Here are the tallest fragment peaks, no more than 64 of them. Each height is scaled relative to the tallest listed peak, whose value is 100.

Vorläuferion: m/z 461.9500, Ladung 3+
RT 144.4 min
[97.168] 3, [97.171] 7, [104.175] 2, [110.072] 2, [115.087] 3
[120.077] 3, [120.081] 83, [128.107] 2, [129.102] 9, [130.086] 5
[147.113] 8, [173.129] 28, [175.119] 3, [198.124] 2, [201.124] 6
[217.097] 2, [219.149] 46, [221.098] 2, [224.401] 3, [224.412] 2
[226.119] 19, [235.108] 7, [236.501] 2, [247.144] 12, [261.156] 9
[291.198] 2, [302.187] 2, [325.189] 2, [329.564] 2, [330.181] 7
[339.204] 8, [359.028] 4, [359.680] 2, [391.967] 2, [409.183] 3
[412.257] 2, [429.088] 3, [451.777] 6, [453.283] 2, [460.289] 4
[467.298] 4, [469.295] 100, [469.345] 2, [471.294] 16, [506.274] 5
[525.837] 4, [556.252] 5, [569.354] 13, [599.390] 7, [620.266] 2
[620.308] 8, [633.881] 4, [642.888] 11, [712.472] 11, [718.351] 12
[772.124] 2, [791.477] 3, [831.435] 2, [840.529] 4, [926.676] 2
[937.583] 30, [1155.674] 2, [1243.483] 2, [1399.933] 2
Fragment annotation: 469.295 = y8^2; 120.081 = F immonium; 219.149 = a2; 937.583 = y8; 173.129 = internal SL-28; 226.119 = internal PQ; 471.294 = y4; 569.354 = y10^2; 247.144 = b2; 642.888 = y11^2; 712.472 = y6; 261.156 = y2; 129.102 = y1-18; 339.204 = internal LPQ; 147.113 = y1; 235.108 = internal FS; 599.390 = y5; 201.124 = internal SL; 130.086 = y1-17; 467.298 = internal PQLK; 525.837 = y9^2; 840.529 = y7; 633.881 = y11-18^2; 412.257 = y7-17^2; 217.097 = internal FS-18; 198.124 = internal PQ-28; 453.283 = y4-18; 325.189 = internal PIN
Possible sequences:
- VFSLPQLKPINK - secure
Mods: none
Formula: C66H110N16O16
Backbone bonds with an ion: 10 of 11
Organism: Drosophila melanogaster
Precursor neutral mass: 1382.828 Da
Order not shown by the fragments: P9-I10

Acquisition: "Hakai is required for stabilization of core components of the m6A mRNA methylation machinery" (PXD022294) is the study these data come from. Taxonomy: Drosophila melanogaster. Experimental condition: strain: S2R+; material: cells; genotype: control knockdown (lacZ dsRNA). Protease for the digest: trypsin. Acquired on Q Exactive Plus with HCD.